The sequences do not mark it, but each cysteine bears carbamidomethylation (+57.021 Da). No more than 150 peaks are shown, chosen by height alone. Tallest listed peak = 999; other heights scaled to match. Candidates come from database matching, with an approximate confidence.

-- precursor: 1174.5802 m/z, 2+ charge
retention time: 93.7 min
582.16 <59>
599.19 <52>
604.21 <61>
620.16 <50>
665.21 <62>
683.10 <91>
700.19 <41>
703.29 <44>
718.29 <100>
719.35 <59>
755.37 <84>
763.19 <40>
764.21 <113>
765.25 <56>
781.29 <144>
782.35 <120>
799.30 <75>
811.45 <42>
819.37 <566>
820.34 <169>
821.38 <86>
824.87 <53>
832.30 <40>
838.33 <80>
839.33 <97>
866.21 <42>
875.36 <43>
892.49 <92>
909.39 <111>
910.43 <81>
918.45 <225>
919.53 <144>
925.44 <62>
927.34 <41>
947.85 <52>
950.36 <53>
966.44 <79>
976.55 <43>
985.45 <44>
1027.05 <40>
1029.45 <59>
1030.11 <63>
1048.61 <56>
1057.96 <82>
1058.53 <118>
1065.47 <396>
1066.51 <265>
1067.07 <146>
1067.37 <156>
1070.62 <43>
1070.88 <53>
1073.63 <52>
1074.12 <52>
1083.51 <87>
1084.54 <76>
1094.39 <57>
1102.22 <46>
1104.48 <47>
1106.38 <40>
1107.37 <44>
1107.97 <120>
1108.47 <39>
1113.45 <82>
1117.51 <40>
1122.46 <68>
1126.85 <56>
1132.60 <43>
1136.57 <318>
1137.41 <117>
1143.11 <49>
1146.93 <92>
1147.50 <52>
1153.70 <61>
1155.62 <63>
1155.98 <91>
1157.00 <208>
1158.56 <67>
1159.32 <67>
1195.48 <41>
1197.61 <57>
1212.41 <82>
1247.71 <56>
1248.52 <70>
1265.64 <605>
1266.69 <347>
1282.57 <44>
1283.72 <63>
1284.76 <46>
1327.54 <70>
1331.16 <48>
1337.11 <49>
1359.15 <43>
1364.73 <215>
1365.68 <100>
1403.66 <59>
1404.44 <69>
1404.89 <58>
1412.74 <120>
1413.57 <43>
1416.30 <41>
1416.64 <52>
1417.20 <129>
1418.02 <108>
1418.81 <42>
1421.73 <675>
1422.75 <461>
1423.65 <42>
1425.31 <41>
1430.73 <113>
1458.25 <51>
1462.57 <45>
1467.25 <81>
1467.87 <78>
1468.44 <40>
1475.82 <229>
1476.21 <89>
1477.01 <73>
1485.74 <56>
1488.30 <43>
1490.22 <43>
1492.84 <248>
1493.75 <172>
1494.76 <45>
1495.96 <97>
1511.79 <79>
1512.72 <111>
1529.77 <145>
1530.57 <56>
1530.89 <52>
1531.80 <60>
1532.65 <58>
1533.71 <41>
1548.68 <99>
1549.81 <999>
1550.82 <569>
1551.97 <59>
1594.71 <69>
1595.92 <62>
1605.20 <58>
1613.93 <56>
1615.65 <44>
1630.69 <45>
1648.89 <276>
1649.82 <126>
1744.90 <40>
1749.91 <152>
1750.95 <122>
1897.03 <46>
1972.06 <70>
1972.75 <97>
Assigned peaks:
ion	m/z
b5-NH3	582.16
b5	599.19
y12++	683.10
b6	700.19
y6	718.29
y6 iso1	719.35
b7-H2O	781.29
b7	799.30
y7	819.37
y7 iso1	820.34
b8-H2O	838.33
b8-NH3	839.33
b9-H2O	909.39
y8	918.45
y8 iso1	919.53
b9	927.34
b10-H2O	966.44
y9-NH3	1048.61
y9	1065.47
y20++	1067.07
b11	1083.51
b11 iso1	1084.54
y10	1136.57
y10 iso1	1137.41
b12-NH3	1195.48
b12	1212.41
y11-H2O	1247.71
y11	1265.64
y11 iso1	1266.69
b13	1283.72
b13 iso1	1284.76
y12	1364.73
y12 iso1	1365.68
y13-H2O	1403.66
b14-H2O	1412.74
y13	1421.73
y13 iso1	1422.75
b14	1430.73
y14-NH3	1475.82
y14	1492.84
y14 iso1	1493.75
b15-H2O	1511.79
b15-NH3	1512.72
b15	1529.77
b15 iso1	1530.57
y15-H2O	1531.80
y15-H2O iso1	1532.65
y15	1549.81
y15 iso1	1550.82
b16	1630.69
y16	1648.89
y16 iso1	1649.82
b17	1744.90
y17	1749.91
y17 iso1	1750.95
b19	1972.06
Leading candidate: TNYGYTVGAGVEAFVTNNITTR
How sure: secure
Modified residues: none; Chemical formula: C103H158N28O35; Calculated monoisotopic mass: 2347.1444 Da; Bond coverage: 15 of 21; Precursor neutral mass: 2347.146 Da

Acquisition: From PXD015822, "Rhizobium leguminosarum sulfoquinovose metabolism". Derived from Rhizobium cf. leguminosarum. Sample conditions: material: whole cell lysate; treatment: sulfoquinovose. Peptides were produced with trypsin as the protease. Tandem mass spectra were obtained on LTQ Orbitrap Elite by means of CID fragmentation. Fragment masses are of low resolution, good to about 0.5 m/z.